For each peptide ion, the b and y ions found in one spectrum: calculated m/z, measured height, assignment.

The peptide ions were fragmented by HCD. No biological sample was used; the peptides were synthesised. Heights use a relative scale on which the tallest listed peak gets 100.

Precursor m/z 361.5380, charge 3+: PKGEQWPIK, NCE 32
(147.113 | 93.0) y1, (179.128 | 22.0) y3^2, (206.613 | 1.0) b4^2, (226.155 | 27.0) b2, (260.197 | 50.0) y2
(283.176 | 7.0) b3, (357.250 | 100.0) y3, (363.682 | 4.0) b6^2, (412.219 | 11.0) b4, (540.278 | 14.0) b5
(543.329 | 9.0) y4, (726.357 | 6.0) b6

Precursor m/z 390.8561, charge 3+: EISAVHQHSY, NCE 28
(182.081 | 18.0) y1, (243.134 | 2.0) b2, (269.113 | 32.0) y2, (336.148 | 39.0) y5^2, (385.683 | 31.0) y6^2
(406.172 | 9.0) y3, (421.201 | 26.0) y7^2, (464.717 | 100.0) y8^2, (521.259 | 2.0) y9^2, (534.231 | 5.0) y4
(671.290 | 15.0) y5, (770.358 | 5.0) y6

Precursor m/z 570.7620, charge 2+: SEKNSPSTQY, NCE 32
(182.081 | 100.0) y1, (217.082 | 47.0) b2, (310.140 | 21.0) y2, (322.156 | 23.0) b6^2, (546.252 | 58.0) b5
(595.272 | 38.0) y5, (730.337 | 28.0) b7, (831.384 | 28.0) b8, (924.442 | 25.0) y8, (959.443 | 20.0) b9

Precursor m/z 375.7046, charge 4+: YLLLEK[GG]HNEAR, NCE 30
(175.119 | 32.0) y1, (245.124 | 2.0) y4^2, (246.156 | 62.0) y2, (277.155 | 35.0) b2, (313.654 | 26.0) y5^2
(370.860 | 2.0) y8^3, (375.199 | 66.0) y3, (390.239 | 5.0) b3, (408.555 | 4.0) y9^3, (434.723 | 40.0) y6^2
(489.242 | 70.0) y4, (499.244 | 38.0) y7^2, (555.786 | 89.0) y8^2, (612.328 | 21.0) y9^2, (626.300 | 100.0) y5
(868.438 | 14.0) y6, (997.481 | 9.0) y7

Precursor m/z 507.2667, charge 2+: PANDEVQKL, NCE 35
(132.102 | 35.0) y1, (169.097 | 72.0) b2, (260.197 | 83.0) y2, (283.140 | 45.0) b3, (388.255 | 20.0) y3
(398.167 | 71.0) b4, (487.324 | 16.0) y4, (527.210 | 100.0) b5, (616.366 | 14.0) y5, (626.278 | 42.0) b6
(754.337 | 22.0) b7, (845.436 | 59.0) y7, (882.432 | 11.0) b8, (916.473 | 61.0) y8

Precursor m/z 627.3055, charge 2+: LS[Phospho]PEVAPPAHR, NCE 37
(175.119 | 15.0) y1, (281.090 | 2.0) b2, (289.164 | 9.0) y5^2, (312.178 | 2.0) y2, (480.268 | 15.0) y4
(577.320 | 100.0) y5, (648.358 | 62.0) y6, (747.426 | 34.0) y7, (876.469 | 15.0) y8, (973.521 | 6.0) y9

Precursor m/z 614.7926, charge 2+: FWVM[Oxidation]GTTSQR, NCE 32
(175.119 | 9.0) y1, (303.178 | 3.0) y2, (334.155 | 100.0) b2, (390.210 | 7.0) y3, (398.685 | 7.0) y7^2
(433.223 | 15.0) b3, (448.219 | 14.0) y8^2, (491.257 | 11.0) y4, (541.258 | 9.0) y9^2, (580.259 | 3.0) b4
(592.305 | 10.0) y5, (649.326 | 77.0) y6, (796.362 | 84.0) y7, (895.430 | 96.0) y8, (1081.510 | 4.0) y9

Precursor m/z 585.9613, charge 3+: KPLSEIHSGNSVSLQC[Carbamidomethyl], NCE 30
(179.048 | 100.0) y1, (226.155 | 3.0) b2, (307.107 | 14.0) y2, (339.239 | 2.0) b3, (420.191 | 2.0) y3
(507.223 | 1.0) y4, (532.280 | 9.0) b10^2, (555.314 | 2.0) b5, (575.796 | 24.0) b11^2, (625.330 | 15.0) b12^2
(668.398 | 3.0) b6, (668.846 | 48.0) b13^2, (725.388 | 15.0) b14^2, (789.418 | 15.0) b15^2, (805.457 | 3.0) b7
(1249.654 | 1.0) b12, (1449.770 | 1.0) b14

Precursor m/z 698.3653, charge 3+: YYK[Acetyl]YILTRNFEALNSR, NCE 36
(175.119 | 8.0) y1, (262.151 | 5.0) y2, (327.134 | 4.0) b2, (376.194 | 3.0) y3, (489.278 | 2.0) y4
(497.239 | 22.0) b3, (553.789 | 4.0) y9^2, (560.315 | 14.0) y5, (604.313 | 10.0) y10^2, (660.855 | 29.0) y11^2
(689.358 | 6.0) y6, (717.397 | 41.0) y12^2, (798.928 | 100.0) y13^2, (836.426 | 5.0) y7, (883.981 | 86.0) y14^2
(950.469 | 8.0) y8, (965.513 | 28.0) y15^2, (1207.618 | 3.0) y10

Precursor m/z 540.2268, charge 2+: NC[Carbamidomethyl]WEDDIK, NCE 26
(147.113 | 14.0) y1, (260.197 | 37.0) y2, (275.081 | 47.0) b2, (375.224 | 6.0) y3, (403.190 | 2.0) y6^2
(461.160 | 8.0) b3, (483.205 | 24.0) y7^2, (490.251 | 16.0) y4, (590.203 | 2.0) b4, (619.293 | 57.0) y5
(705.230 | 1.0) b5, (805.373 | 100.0) y6, (820.257 | 6.0) b6, (965.403 | 6.0) y7

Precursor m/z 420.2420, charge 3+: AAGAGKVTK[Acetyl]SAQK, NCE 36
(143.081 | 81.0) b2, (147.113 | 31.0) y1, (200.103 | 28.0) b3, (275.171 | 21.0) y2, (346.208 | 27.0) y3
(433.241 | 56.0) y4, (466.282 | 15.0) y8^2, (494.793 | 15.0) y9^2, (530.311 | 6.0) y10^2, (555.325 | 2.0) b7
(558.822 | 21.0) y11^2, (594.341 | 5.0) y12^2, (603.346 | 32.0) y5, (704.394 | 100.0) y6, (803.462 | 92.0) y7
(913.510 | 2.0) b10, (931.557 | 5.0) y8, (988.579 | 11.0) y9

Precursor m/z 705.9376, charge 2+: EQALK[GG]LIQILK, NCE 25
(147.113 | 42.0) y1, (258.108 | 43.0) b2, (260.197 | 39.0) y2, (329.146 | 34.0) b3, (373.281 | 29.0) y3
(442.230 | 9.0) b4, (485.326 | 8.0) y7^2, (501.340 | 68.0) y4, (541.868 | 29.0) y8^2, (576.343 | 4.0) b9^2
(577.387 | 52.0) y9^2, (614.424 | 47.0) y5, (632.885 | 11.0) b10^2, (641.416 | 8.0) y10^2, (684.367 | 19.0) b5
(727.508 | 100.0) y6, (797.452 | 11.0) b6, (910.536 | 19.0) b7, (969.646 | 94.0) y7, (1038.594 | 14.0) b8
(1082.730 | 49.0) y8, (1151.678 | 13.0) b9, (1153.767 | 83.0) y9, (1264.762 | 16.0) b10

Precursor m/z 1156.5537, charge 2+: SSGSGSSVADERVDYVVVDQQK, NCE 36
(147.113 | 46.2) y1, (175.071 | 17.5) b2, (275.171 | 52.5) y2, (376.146 | 11.2) b5, (403.230 | 18.8) y3
(518.257 | 100.0) y4, (617.325 | 68.8) y5, (667.795 | 17.5) b14^2, (716.394 | 35.0) y6, (815.462 | 12.5) y7
(978.525 | 21.3) y8, (1120.487 | 13.7) b12, (1334.582 | 77.5) b14, (1477.765 | 13.7) y12, (1497.645 | 15.0) b15
(1596.714 | 25.0) b16, (1695.782 | 32.5) b17, (1909.877 | 31.2) b19

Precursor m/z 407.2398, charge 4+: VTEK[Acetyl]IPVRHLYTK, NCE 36
(147.113 | 54.0) y1, (201.123 | 14.0) b2, (248.160 | 63.0) y2, (338.535 | 3.0) y8^3, (411.224 | 27.0) y3
(458.772 | 4.0) y7^2, (507.298 | 100.0) y8^2, (524.308 | 3.0) y4, (563.840 | 18.0) y9^2, (648.893 | 11.0) y10^2
(661.367 | 4.0) y5, (713.414 | 4.0) y11^2, (817.468 | 9.0) y6, (916.536 | 11.0) y7, (1013.589 | 78.0) y8
(1126.673 | 4.0) y9